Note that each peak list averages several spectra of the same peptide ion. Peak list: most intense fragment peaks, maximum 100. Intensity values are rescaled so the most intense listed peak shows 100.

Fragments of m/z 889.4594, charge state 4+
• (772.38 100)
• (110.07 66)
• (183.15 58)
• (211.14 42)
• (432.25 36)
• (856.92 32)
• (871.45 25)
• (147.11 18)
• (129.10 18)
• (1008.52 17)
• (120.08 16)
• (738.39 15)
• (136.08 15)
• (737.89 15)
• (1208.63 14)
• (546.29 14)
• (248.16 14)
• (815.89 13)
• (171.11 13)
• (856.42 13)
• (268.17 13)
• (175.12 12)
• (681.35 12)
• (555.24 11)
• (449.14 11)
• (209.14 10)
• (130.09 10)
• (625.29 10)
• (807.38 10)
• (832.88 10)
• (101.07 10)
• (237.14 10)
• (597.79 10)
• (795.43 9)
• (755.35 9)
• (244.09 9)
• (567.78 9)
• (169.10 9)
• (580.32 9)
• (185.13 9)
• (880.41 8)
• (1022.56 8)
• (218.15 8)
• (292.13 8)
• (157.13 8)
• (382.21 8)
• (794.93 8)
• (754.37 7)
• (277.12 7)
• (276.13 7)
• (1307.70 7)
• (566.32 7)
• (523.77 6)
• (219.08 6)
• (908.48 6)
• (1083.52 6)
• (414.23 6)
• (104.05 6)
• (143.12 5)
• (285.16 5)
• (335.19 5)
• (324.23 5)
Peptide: LPLGNATQVQHLSDLLN[Deamidated]MSDVVSLHVPENPSTK (highly likely, 95%)
Modifications: deamidation on N17; Chemical formula: C154H252N42O52S; Explained intensity: 71%; Cleavages seen: 17 of 32; Protein: D-3-phosphoglycerate dehydrogenase (serA, P0A9T0); Location: 186-218; Protein's organism: Escherichia coli
Ion assignments:
* 147.11 = y1+
* 248.16 = y2+
* 335.19 = y3+
* 432.25 = y4+
* 546.29 = y5+
* 772.38 = y7+
* 871.45 = y8+
* 1008.52 = y9+
* 1208.63 = y11+
* 1307.70 = y12+
* 211.14 = b2+
* 324.23 = b3+
* 795.43 = b8+
* 1022.56 = b10+
* 580.32 = b11++
* 737.89 = b14++
* 908.48 = b17++
* 129.10 = y1-H2O+
* 130.09 = y1-NH3+
* 414.23 = y4-H2O+
* 754.37 = y7-H2O+
* 755.35 = y7-NH3+
* 183.15 = a2+
* 143.12 = internal LG-CO
* 171.11 = internal LG
* 209.14 = internal HV-CO
* 219.08 = internal MS
* 237.14 = internal HV
* 244.09 = internal EN
* 268.17 = internal PLG
* 285.16 = internal LGN
* 382.21 = internal PLGN
* 449.14 = internal N[Deamidated]MSD
* 101.07 = imm(Q)
* 104.05 = imm(M)
* 110.07 = imm(H)
* 738.39 = b14++ isotope

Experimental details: The sample analysed here came from Escherichia coli. The spectra were recorded with HCD fragmentation.